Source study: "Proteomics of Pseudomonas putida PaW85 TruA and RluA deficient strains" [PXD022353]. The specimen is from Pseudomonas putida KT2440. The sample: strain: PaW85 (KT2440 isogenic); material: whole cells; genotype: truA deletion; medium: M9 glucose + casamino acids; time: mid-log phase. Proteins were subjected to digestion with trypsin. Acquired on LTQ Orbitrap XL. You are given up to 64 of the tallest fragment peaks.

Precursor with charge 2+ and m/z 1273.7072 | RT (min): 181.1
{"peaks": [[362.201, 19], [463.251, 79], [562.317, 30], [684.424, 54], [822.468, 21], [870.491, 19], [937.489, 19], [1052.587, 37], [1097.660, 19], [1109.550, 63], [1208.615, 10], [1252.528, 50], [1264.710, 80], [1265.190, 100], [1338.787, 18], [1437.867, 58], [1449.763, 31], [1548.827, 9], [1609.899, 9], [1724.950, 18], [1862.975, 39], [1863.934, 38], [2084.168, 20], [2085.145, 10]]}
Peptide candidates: {"ILTDKIGEKVQLVGDDLFVTNTK": "99%"}
Mods: none | Formula: C114H192N28O37 | Organism: Pseudomonas putida | Measured neutral mass: 2545.400 Da
Interpreted peaks:
y3 362.20
y4 463.25
y5 562.32
y7 822.47
y8 937.49
y10 1109.55
y11 1208.62
y13 1449.76
y14 1548.83
y17 1862.98
y19²⁺ 1052.59
b6 684.42
b8 870.49
b10 1097.66
b12 1338.79
b13 1437.87
b15 1609.90
b16 1724.95
b19 2084.17
precursor-H2O²⁺ 1264.71
precursor-NH3²⁺ 1265.19